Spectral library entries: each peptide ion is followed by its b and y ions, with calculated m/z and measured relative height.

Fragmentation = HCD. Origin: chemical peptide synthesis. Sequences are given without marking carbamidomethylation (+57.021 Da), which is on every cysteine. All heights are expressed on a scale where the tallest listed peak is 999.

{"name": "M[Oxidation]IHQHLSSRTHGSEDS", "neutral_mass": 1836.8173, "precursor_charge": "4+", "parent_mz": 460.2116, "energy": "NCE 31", "peak_mz": [106.050, 221.077, 261.127, 263.626, 332.155, 388.697, 398.186, 403.205, 432.213, 448.891, 467.898, 496.909, 526.244, 526.573, 539.923, 578.266, 588.268, 663.303, 672.833, 701.344, 744.860, 809.381], "intensity": [999, 251, 38, 22, 224, 71, 209, 32, 37, 103, 236, 359, 101, 68, 191, 445, 34, 282, 102, 114, 37, 34], "label": ["y1", "y2", "b2", "b4++", "b5++", "b6++", "b3", "b10+++", "b7++", "b11+++", "b12+++", "b13+++", "b4", "y14+++", "b14+++", "b15+++", "y11++", "b5", "b11++", "b12++", "b13++", "b14++"]}

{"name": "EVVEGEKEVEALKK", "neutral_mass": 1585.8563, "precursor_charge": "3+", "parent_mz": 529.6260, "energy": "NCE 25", "peak_mz": [147.113, 229.118, 230.168, 275.208, 294.689, 328.187, 344.224, 388.292, 450.719, 457.229, 459.329, 472.792, 500.253, 537.314, 565.824, 588.372, 600.293, 630.346, 679.880, 687.440, 720.883, 729.414, 771.388, 816.483, 900.431], "intensity": [66, 327, 22, 34, 33, 28, 75, 33, 14, 17, 130, 63, 6, 36, 676, 186, 8, 776, 999, 34, 15, 32, 9, 15, 20], "label": ["y1", "b2", "y4++", "y2", "y5++", "b3", "y6++", "y3", "b8++", "b4", "y4", "y8++", "b9++", "y9++", "y10++", "y5", "b11++", "y11++", "y12++", "y6", "b13++", "y13++", "b7", "y7", "b8"]}

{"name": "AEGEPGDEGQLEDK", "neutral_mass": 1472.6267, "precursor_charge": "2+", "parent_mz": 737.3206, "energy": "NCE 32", "peak_mz": [147.113, 201.087, 258.108, 262.140, 387.151, 391.182, 484.204, 495.722, 504.266, 541.225, 544.249, 608.770, 632.325, 656.252, 689.346, 785.295, 818.389, 933.416, 970.375, 990.437, 1083.459, 1087.490, 1212.501, 1216.533, 1273.554], "intensity": [44, 630, 538, 138, 175, 68, 7, 2, 93, 5, 906, 2, 21, 6, 158, 7, 127, 69, 4, 146, 3, 999, 2, 7, 81], "label": ["y1", "b2", "b3", "y2", "b4", "y3", "b5", "y9++", "y4", "b6", "y10++", "y11++", "y5", "b7", "y6", "b8", "y7", "y8", "b10", "y9", "b11", "y10", "b12", "y11", "y12"]}

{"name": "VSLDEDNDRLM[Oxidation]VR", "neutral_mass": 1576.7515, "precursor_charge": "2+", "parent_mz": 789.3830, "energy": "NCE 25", "peak_mz": [175.119, 187.108, 274.187, 460.243, 517.756, 534.307, 582.277, 639.791, 659.288, 690.408, 696.333, 739.849, 888.358, 919.478, 1044.459, 1403.647], "intensity": [267, 64, 59, 707, 155, 79, 999, 65, 90, 332, 33, 62, 160, 38, 33, 83], "label": ["y1", "b2", "y2", "y7++", "y8++", "y4", "y9++", "y10++", "b6", "y5", "y11++", "y12++", "b8", "y7", "b9", "b12"]}

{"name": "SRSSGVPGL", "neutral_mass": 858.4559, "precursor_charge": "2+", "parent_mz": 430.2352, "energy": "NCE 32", "peak_mz": [132.102, 189.123, 244.140, 286.176, 331.172, 418.204, 475.226, 574.294, 728.369], "intensity": [85, 50, 29, 942, 10, 6, 335, 999, 124], "label": ["y1", "y2", "b2", "y3", "b3", "b4", "b5", "b6", "b8"]}

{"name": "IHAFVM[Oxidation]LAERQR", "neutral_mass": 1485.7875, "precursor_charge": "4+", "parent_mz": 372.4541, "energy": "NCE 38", "peak_mz": [175.119, 230.143, 251.150, 294.664, 303.178, 322.187, 330.183, 386.725, 414.725, 459.279, 460.243, 469.256, 568.324, 588.321, 659.358], "intensity": [685, 226, 822, 45, 145, 999, 431, 678, 105, 37, 61, 300, 141, 39, 34], "label": ["y1", "y3++", "b2", "y4++", "y2", "b3", "y5++", "y6++", "b7++", "y3", "y7++", "b4", "b5", "y4", "y5"]}

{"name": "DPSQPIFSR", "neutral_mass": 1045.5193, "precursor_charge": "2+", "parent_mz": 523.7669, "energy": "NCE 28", "peak_mz": [175.119, 213.087, 261.655, 262.151, 300.119, 310.182, 374.211, 409.219, 417.727, 428.178, 466.253, 522.303, 525.230, 619.356, 638.314, 747.415, 785.383, 834.447], "intensity": [12, 105, 2, 27, 85, 71, 4, 76, 4, 130, 76, 29, 5, 999, 9, 106, 3, 156], "label": ["y1", "b2", "y4++", "y2", "b3", "y5++", "y6++", "y3", "y7++", "b4", "y8++", "y4", "b5", "y5", "b6", "y6", "b7", "y7"]}

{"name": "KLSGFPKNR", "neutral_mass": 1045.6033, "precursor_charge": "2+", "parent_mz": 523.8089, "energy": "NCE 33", "peak_mz": [175.119, 242.186, 403.219, 459.761, 514.310, 661.378, 718.399, 805.432, 918.516], "intensity": [147, 69, 61, 79, 290, 47, 145, 999, 389], "label": ["y1", "b2", "y7++", "y8++", "y4", "y5", "y6", "y7", "y8"]}

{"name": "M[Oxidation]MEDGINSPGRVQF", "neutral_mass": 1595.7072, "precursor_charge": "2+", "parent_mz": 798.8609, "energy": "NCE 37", "peak_mz": [279.083, 408.126, 523.153, 580.174, 606.336, 703.389, 790.421, 904.464, 1017.548, 1074.569, 1189.596, 1318.639, 1449.679], "intensity": [441, 311, 34, 31, 101, 856, 450, 999, 129, 553, 331, 212, 31], "label": ["b2", "b3", "b4", "b5", "y5", "y6", "y7", "y8", "y9", "y10", "y11", "y12", "y13"]}

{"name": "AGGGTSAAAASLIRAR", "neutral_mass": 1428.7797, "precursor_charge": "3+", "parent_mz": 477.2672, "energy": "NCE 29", "peak_mz": [129.066, 175.119, 186.087, 243.109, 246.156, 344.156, 358.232, 393.751, 402.257, 429.269, 464.788, 500.307, 515.341, 543.823, 592.823, 594.346, 622.857, 628.341, 651.368, 679.879, 715.457, 786.494, 928.569], "intensity": [169, 60, 57, 40, 12, 29, 9, 37, 8, 135, 390, 466, 10, 999, 11, 375, 315, 9, 867, 779, 15, 10, 10], "label": ["b2", "y1", "b3", "b4", "y2", "b5", "y6++", "y7++", "y3", "y8++", "y9++", "y10++", "y4", "y11++", "b14++", "y12++", "y13++", "b15++", "y14++", "y15++", "y6", "y7", "y9"]}